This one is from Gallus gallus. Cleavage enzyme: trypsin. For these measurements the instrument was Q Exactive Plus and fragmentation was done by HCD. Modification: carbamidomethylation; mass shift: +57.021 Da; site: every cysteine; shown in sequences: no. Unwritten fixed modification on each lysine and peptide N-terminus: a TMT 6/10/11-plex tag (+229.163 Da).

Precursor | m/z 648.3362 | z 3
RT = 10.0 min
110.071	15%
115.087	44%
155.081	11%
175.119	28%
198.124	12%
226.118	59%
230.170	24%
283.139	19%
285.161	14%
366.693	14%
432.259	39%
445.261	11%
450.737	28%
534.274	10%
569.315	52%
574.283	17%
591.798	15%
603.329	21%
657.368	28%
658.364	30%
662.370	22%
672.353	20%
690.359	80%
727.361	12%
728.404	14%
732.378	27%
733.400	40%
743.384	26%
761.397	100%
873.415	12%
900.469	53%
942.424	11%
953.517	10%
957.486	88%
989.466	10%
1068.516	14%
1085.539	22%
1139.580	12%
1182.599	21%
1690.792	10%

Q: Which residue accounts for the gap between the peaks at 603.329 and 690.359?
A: Taking the difference yields 87.030, in agreement with serine (S), residue mass 87.032.

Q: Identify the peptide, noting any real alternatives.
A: QSTGSAPQGPAYHGVTR
Certainty: 99%

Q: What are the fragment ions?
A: 110.07 immonium H; 155.08 internal GP; 175.12 y(1); 198.12 internal PQ-28; 226.12 internal PQ; 230.17 intact tag; 283.14 internal PQG; 285.16 y(5)^2+; 366.69 y(6)^2+; 432.26 y(4); 445.26 b(2); 450.74 y(8)^2+; 534.27 y(10)-18^2+; 569.32 y(5); 591.80 y(11)^2+; 603.33 b(4); 662.37 a(5); 672.35 b(5)-18; 690.36 b(5); 732.38 y(6); 733.40 a(6); 743.38 b(6)-18; 761.40 b(6); 900.47 y(8); 957.49 y(9); 1068.52 y(10)-17; 1085.54 y(10); 1182.60 y(11)

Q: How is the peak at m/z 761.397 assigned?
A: m/z 761.397 = b(6); the first 6 residues (QSTGSA), charge 1+.

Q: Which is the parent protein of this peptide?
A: AT-rich interaction domain 1A (ARID1A, A0A8V0YQD7), residues 1508 to 1524.